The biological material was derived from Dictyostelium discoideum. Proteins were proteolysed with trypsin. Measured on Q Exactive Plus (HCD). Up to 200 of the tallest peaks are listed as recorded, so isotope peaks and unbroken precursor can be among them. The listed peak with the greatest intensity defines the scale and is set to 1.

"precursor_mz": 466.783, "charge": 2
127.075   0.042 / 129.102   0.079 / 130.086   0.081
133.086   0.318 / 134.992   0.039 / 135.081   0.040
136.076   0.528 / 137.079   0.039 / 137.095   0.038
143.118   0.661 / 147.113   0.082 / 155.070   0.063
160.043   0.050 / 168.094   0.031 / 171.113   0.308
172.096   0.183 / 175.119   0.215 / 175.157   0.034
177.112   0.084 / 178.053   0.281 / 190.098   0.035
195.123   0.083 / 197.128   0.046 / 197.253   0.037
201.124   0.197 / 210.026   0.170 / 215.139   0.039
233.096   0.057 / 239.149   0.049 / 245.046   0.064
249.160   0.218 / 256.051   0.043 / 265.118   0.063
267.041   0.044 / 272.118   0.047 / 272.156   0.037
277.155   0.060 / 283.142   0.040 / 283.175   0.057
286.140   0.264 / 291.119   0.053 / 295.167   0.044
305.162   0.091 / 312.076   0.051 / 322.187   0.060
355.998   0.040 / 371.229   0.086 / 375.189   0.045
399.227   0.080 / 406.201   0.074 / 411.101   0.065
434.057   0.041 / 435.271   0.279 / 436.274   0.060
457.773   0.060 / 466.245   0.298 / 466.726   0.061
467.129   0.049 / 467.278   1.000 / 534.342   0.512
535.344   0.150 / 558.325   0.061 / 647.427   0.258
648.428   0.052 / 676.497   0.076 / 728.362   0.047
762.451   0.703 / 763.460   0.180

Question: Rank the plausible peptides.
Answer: GLDIVLFR
Posterior probability: 99%
Other candidates: none in contention

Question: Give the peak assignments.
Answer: 175.119 [y1] | 322.187 [y2] | 435.271 [y3] | 534.342 [y4] | 647.427 [y5] | 762.451 [y6] | 171.113 [b2] | 286.140 [b3] | 399.227 [b4] | 305.162 [y2-17] | 143.118 [a2] | 371.229 [a4] | 457.773 [parent-18(2+)] | 436.274 [y3+i] | 535.344 [y4+i] | 648.428 [y5+i] | 763.460 [y6+i]

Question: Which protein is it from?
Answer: Serine--tRNA ligase, cytoplasmic (serS, Q7KWQ2), residues 2 to 9.